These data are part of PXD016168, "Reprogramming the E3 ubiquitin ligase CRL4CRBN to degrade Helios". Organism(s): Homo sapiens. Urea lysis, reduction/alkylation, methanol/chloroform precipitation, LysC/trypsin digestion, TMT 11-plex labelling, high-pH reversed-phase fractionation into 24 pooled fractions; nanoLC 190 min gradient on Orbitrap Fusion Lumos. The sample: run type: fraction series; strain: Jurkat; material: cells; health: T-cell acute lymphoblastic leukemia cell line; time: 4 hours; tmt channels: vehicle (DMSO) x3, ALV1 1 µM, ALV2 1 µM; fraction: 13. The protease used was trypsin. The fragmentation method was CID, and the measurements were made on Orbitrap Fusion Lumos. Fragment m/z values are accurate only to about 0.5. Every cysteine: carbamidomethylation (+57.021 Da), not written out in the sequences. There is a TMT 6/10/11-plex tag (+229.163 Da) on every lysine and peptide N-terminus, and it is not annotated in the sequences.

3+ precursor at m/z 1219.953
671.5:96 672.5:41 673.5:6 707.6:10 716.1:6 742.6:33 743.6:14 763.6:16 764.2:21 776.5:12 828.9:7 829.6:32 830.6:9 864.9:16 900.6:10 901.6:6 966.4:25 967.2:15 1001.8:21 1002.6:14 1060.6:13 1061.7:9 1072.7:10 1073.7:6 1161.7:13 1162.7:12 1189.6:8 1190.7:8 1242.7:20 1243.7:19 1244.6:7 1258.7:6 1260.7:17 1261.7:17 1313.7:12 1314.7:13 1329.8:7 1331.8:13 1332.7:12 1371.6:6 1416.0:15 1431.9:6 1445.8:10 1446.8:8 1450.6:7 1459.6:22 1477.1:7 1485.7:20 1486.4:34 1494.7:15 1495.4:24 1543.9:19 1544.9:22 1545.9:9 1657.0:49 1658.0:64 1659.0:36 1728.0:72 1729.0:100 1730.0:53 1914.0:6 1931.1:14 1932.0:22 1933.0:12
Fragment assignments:
y6 671.5
b15 1728.0
b14 1657.0
y6 isotope 672.5
y7 742.6
y8 829.6
y20++ 966.4
b13 isotope 1544.9
y21++ 1001.8
b13 1543.9
b29++ 1494.7
y7 isotope 743.6
y20 1931.1
y13 1331.8
y10 1060.6
y11 1161.7
y13-NH3 1314.7
y13-H2O 1313.7
y13 isotope 1332.7
b5 776.5
y15 1445.8
y9 900.6
b8 1072.7
y8 isotope 830.6
y10 isotope 1061.7
y15 isotope 1446.8
b11 1329.8
b10 1258.7
y9 isotope 901.6
y20-NH3 1914.0
b12++ 716.1
b8 isotope 1073.7
Interpretation: VLSSCPQAGEATLLAPSTEAGGGLTCASAPQGTLR (high, 90%)
Modified residues: only the fixed ones
Monoisotopic mass: 3656.8341 Da
Matched intensity: 49%